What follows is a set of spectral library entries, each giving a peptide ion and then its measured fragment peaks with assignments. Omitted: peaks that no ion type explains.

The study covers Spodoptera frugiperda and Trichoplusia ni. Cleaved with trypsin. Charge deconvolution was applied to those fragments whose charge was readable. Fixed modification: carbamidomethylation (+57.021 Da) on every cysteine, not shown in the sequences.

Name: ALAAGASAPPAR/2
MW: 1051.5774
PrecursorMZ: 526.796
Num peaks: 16
157.134 33 a2
175.119 4 y1
185.129 37 b2
200.103 10 int. AAG
256.166 37 b3
271.141 6 int. AAGA
423.235 6 y4-NH3
440.262 57 y4
482.763 4 y11-NH3 2+
511.300 13 y5
524.282 4 b7-H2O
598.330 63 y6
669.373 18 y7
726.391 100 y8
797.428 58 y9
868.465 57 y10
Match probability: 99%

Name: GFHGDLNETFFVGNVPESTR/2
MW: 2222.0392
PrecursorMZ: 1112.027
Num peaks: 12
324.148 36 b3-H2O
342.155 62 b3
514.204 33 b5
589.298 84 y5
859.424 90 y8
870.378 32 b8
958.494 29 y9
1009.981 25 y18 2+
1105.566 33 y10
1252.622 29 y11
1353.687 100 y12
1596.766 72 y14
Match probability: 99%